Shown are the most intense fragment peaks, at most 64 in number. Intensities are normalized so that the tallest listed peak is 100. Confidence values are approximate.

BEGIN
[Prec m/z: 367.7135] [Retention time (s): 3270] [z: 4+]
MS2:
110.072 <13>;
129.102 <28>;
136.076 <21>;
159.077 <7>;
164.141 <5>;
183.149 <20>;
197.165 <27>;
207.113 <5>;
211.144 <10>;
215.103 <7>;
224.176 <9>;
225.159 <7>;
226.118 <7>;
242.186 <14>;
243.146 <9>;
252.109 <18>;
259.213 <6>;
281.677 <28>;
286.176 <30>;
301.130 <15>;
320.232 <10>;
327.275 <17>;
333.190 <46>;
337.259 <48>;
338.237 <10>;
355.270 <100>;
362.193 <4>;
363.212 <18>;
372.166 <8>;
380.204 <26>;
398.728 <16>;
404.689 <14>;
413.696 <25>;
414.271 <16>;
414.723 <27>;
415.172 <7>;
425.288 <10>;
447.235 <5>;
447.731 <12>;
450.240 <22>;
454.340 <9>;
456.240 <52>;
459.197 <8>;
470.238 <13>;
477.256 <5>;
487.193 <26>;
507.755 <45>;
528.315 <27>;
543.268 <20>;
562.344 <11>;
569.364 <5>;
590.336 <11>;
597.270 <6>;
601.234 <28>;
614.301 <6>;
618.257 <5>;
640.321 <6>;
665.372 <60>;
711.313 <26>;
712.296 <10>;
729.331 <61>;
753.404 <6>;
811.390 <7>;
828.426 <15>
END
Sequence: KLIVDAYHNKPIG
Match confidence: 99%
Modifications: none
Calculated mass: 1466.8245 Da
Share of listed intensity explained: 59%
Backbone bonds with an ion: 9 of 12
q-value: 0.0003
Protein match: Dentin matrix acidic phosphoprotein 1 (Dmp1, O55188)
Stretches of unproven order: K1-L2, P11-G13
Peak labels: 286.18: y3; 414.27: y4; 528.32: y5; 665.37: y6; 333.19: y6++; 414.72: y7++; 450.24: y8++; 507.76: y9++; 242.19: b2; 355.27: b3; 454.34: b4; 569.36: b5; 224.18: b2-H2O; 225.16: b2-NH3; 337.26: b3-H2O; 327.28: a3; 363.21: precursor-H2O++++; 183.15: int PI-CO; 211.14: int PI; 215.10: int VD; 243.15: int NK; 252.11: int HN; 301.13: int YH; 372.17: int AYH; 380.20: int HNK; 415.17: int YHN; 477.26: int HNKP; 487.19: int DAYH; 543.27: int YHNK; 110.07: imm(H); 136.08: imm(Y)

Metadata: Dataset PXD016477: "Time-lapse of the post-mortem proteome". The sample originates from Mus musculus. Sample details: strain: CBB6F1; material: mandible (dentary); genotype: wild type; treatment: post-mortem at 21 °C; time: 24 h post-mortem. enzyme=trypsin. Acquisition instrument: Q Exactive.